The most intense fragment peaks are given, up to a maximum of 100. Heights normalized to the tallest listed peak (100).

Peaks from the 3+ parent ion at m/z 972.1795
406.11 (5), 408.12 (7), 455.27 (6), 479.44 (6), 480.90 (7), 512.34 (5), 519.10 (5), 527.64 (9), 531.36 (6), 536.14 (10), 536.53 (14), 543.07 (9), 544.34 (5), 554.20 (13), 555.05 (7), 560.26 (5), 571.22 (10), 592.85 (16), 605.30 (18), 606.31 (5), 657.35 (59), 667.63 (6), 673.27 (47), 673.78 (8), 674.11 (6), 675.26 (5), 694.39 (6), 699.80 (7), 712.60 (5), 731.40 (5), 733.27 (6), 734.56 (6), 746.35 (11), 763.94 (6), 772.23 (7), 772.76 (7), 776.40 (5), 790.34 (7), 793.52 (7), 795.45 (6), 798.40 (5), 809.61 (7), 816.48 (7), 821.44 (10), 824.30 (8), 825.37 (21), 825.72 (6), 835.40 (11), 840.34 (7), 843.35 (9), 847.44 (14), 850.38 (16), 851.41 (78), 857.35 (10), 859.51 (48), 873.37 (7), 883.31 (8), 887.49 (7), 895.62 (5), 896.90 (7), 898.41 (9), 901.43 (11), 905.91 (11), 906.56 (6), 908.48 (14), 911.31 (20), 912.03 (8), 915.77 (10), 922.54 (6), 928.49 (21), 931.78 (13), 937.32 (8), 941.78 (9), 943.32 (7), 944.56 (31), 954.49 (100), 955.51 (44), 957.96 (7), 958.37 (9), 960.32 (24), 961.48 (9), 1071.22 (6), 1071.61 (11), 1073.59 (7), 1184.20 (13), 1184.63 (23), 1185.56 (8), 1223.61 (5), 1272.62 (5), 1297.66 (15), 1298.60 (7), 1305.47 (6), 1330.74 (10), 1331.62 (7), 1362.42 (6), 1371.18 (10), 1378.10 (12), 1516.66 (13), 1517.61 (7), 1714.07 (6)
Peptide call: (tmtpro)-TEEMYILLTGEGEALLNGAPHPVR (confidence 99%)
PTMs: a TMTpro tag on the N-terminus
Chemical formula: C123[13C]7H209N31[15N]2O40S
Theoretical neutral mass: 2913.5231 Da
Matched intensity: 26%
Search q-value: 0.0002
Protein: Cupin type-2 domain-containing protein (KY5_0703, A0A291Q1W4)
Protein positions: 63-86
Order not shown by the fragments: E2-M4, G10-E11, E13-A14, G18-A19, P20-H21, P22-V23
Explained peaks: 605.30 -> y5; 733.27 -> y7; 847.44 -> y8; 960.32 -> y9; 1073.59 -> y10; 1330.74 -> y13; 1516.66 -> y15; 809.61 -> y16^2+; 922.54 -> y18^2+; 406.11 -> b1; 795.45 -> b4; 958.37 -> b5; 1071.61 -> b6; 1184.63 -> b7; 592.85 -> b7^2+; 1297.66 -> b8; 821.44 -> b12^2+; 1272.62 -> b21^2+; 1371.18 -> b23^2+; 657.35 -> y13-17^2+ or y13-18^2+; 606.31 -> y5 M+1; 961.48 -> y9 M+1; 1185.56 -> b7 M+1; 1298.60 -> b8 M+1; 1331.62 -> y13 M+1; 1517.61 -> y15 M+1

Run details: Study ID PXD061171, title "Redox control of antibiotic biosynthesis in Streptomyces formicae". The sample is from Streptomyces formicae. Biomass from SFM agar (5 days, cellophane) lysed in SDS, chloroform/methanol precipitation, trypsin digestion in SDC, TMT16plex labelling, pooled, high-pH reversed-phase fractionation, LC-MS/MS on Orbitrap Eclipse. Experimental condition: material: whole-cell biomass; medium: SFM agar; time: 5 days growth. Protease: trypsin. The mass spectrometer used was Orbitrap Eclipse, with CID as the fragmentation method. Expect fragment mass errors of up to 0.5 m/z.